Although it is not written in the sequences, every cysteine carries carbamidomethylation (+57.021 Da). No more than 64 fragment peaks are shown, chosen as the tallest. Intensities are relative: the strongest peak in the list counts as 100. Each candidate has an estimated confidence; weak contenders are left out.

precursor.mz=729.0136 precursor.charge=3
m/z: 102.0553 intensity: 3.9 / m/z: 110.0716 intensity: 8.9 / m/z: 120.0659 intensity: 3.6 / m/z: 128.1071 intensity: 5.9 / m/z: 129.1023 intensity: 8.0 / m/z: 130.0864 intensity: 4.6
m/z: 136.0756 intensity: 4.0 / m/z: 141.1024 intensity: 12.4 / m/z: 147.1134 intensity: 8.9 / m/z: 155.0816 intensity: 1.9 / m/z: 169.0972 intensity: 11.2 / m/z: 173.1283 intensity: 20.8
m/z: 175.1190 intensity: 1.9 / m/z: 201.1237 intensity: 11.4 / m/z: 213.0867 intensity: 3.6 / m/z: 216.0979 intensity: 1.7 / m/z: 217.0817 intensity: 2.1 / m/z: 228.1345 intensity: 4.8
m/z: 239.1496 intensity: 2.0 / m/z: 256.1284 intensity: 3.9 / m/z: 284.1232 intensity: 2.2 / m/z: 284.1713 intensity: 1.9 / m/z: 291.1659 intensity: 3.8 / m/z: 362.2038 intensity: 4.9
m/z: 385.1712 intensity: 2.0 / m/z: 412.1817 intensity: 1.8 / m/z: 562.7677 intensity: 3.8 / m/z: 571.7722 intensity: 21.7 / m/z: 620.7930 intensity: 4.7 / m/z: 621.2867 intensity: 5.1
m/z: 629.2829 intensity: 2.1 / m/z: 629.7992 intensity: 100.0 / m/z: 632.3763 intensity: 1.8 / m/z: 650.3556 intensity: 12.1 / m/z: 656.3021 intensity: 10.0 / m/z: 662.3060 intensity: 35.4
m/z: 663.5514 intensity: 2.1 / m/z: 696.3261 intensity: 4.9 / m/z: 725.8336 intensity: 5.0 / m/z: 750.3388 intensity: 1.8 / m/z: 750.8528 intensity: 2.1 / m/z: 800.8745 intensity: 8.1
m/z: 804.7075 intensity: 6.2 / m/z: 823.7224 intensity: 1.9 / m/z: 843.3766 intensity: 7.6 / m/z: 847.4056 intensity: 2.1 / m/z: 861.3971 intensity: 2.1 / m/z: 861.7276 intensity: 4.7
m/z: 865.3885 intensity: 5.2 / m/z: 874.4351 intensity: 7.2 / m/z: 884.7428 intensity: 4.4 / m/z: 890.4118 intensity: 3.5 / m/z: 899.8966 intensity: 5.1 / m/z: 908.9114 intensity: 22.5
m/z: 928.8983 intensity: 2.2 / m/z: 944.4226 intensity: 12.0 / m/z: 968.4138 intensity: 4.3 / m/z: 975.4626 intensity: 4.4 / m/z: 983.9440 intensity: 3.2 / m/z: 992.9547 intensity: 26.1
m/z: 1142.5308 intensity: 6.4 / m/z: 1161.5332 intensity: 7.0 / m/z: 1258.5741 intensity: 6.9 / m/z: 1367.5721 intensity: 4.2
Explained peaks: y1+ 147.11; y2+ 284.17; y9+ 1142.53; y9++ 571.77; y10++ 629.28; y12++ 750.34; y13++ 800.87; y14++ 865.39; y15++ 908.91; y16++ 944.42; y17++ 992.95; y17+++ 662.31; b2+ 201.12; y1-H2O+ 129.10; y1-NH3+ 130.09; y9-H2O++ 562.77; y15-H2O++ 899.90; y17-H2O++ 983.94; a2+ 173.13; int(PAS) 256.13; int(PASE) 385.17; E immonium 102.06; H immonium 110.07
Match: VTPASETLEDPCRTESQHK [firm]
PTMs: only the fixed ones | Precursor error: +3.3 ppm | Intensity explained: 44% | Cleavages seen: 10 of 18 | Protein match: Transforming acidic coiled-coil-containing protein 3 (TACC3, Q9Y6A5) | Position in protein: 195-213 | Measured neutral mass: 2184.019 Da | Residues the ladder does not order: V1-T2, L8-E9, P11-Q17

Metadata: Species sampled: Homo sapiens. Sample details: material: cell line; strain: DOV13. Digestion enzyme: trypsin. Fragmentation was done with HCD.